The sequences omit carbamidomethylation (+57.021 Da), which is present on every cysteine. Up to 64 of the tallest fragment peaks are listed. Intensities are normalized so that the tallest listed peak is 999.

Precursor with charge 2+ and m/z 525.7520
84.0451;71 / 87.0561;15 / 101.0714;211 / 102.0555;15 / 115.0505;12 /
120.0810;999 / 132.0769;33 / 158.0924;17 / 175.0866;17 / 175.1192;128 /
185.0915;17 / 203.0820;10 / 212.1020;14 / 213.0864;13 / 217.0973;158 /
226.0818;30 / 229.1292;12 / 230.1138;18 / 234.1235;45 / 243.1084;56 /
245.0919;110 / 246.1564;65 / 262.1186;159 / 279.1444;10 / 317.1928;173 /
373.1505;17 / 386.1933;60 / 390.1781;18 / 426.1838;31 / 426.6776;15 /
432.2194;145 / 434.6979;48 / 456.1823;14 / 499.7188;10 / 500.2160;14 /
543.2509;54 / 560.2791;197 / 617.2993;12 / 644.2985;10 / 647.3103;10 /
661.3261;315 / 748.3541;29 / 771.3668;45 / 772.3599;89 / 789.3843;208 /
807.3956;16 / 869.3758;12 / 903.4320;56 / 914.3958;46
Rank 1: FNQTQDAAR (99%)
Modifications: none | Formula: C43H67N15O16 | Calculated mass: 1049.4890 Da | From protein: PilZ domain-containing protein (MXAN_4567, Q1D3N8) | Neutral mass: 1049.489 Da
Annotation: imm. F at 120.0810; y(6) at 661.3261; imm. Q at 101.0714; y(7) at 789.3843; y(5) at 560.2791; y(3) at 317.1928; b(2) at 262.1186; y(4) at 432.2194; y(1) at 175.1192; b(2)-NH3 at 245.0919; y(7)-NH3 at 772.3599; imm. Q-NH3 at 84.0451; y(2) at 246.1564; y(7)-H2O^2+ at 386.1933; NQ internal at 243.1084; y(8) at 903.4320; y(5)-NH3 at 543.2509; a(2) at 234.1235; b(3) at 390.1781; QT internal at 230.1138; b(3)-NH3 at 373.1505; y(1)-NH3 at 158.0924; imm. N at 87.0561; QT-H2O internal at 212.1020; y(2)-NH3 at 229.1292; y(6)-NH3 at 644.2985

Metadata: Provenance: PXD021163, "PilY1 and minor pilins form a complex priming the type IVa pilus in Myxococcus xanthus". The sample was sourced from Myxococcus xanthus DK 1622. Sample conditions: strain: DK1622 derivative. Protein cleavage by trypsin. Instrument of acquisition: Q Exactive.